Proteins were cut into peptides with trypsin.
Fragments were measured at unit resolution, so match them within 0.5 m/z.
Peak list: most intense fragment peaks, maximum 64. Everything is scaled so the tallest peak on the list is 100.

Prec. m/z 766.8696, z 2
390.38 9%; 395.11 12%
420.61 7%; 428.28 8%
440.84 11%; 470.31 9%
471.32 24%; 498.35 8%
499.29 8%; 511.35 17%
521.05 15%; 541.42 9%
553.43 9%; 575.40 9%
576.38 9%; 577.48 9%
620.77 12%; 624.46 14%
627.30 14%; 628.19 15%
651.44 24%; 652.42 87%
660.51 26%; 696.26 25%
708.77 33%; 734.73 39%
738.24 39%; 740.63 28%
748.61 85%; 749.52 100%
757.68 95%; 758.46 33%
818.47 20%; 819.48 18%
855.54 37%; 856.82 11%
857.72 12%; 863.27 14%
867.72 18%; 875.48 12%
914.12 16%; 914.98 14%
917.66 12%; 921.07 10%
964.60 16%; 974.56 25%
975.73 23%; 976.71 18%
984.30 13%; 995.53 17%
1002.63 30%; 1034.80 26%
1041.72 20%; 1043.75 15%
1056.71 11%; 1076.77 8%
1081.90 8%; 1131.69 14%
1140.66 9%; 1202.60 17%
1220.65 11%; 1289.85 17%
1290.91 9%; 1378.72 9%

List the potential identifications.
NESAEFGSSIGGEIK[Label:13C(6)15N(2)] 99%

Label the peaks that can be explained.
428.28	y9 2+
511.35	y5
624.46	y6
757.68	precursor-H2O 2+
855.54	y9
1002.63	y10
1131.69	y11
1202.60	y12
1289.85	y13
1290.91	y13 isotope
1378.72	b14

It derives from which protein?
Uncharacterized protein (NWMN_1730, A0A0H3K972), residues 70 to 84.

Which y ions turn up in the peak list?
y5, y6, y9, y10, y11, y12 and y13.

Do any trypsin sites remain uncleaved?
Zero.

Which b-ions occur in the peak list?
b14.